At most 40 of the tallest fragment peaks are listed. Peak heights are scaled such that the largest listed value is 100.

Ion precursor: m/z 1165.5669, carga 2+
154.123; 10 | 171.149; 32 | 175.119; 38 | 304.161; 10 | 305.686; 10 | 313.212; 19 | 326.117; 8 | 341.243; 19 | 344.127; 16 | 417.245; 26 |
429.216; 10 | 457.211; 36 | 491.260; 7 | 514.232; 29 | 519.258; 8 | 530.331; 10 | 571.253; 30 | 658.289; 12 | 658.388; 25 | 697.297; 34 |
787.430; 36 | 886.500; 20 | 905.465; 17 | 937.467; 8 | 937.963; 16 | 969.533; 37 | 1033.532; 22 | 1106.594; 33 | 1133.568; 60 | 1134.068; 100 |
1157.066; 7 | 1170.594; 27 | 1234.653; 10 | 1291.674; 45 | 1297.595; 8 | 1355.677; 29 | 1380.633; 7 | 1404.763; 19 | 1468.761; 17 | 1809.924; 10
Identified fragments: 175.12 -> y1+; 304.16 -> y2+; 417.25 -> y3+; 530.33 -> y4+; 658.39 -> y5+; 787.43 -> y6+; 886.50 -> y7+; 1033.53 -> y8+; 1170.59 -> y9+; 1355.68 -> y11+; 1468.76 -> y12+; 937.47 -> y17++; 344.13 -> b3+; 457.21 -> b4+; 514.23 -> b5+; 571.25 -> b6+; 658.29 -> b7+; 1297.60 -> b13+; 969.53 -> y8-CH4SO+; 1106.59 -> y9-CH4SO+; 1234.65 -> y10-CH4SO+; 1291.67 -> y11-CH4SO+; 1404.76 -> y12-CH4SO+; 1809.92 -> y17-CH4SO+; 905.47 -> y17-CH4SO++; 326.12 -> b3-H2O+; 697.30 -> b8-H2O+; 1380.63 -> b14-CH4SO+; 429.22 -> a4+; 1133.57 -> p-CH4SO++; 937.96 -> y17++ iso1; 1134.07 -> p-CH4SO++ iso1
Top hit: C(pyrocam)TVIGGSGFLGQHM(ox)VEQLLER
Chance of being right: 70%
Could also be: none
Measured neutral mass: 2329.119 Da

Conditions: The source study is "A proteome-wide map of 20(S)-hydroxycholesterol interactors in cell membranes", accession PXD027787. Organism of origin: Mus musculus. Recorded for this sample: strain: NIH3T3; material: cell lysate; extract: biotinylated 20(S)-hydroxycholesterol probe pulldown. Digestion protease: trypsin. These are HCD spectra.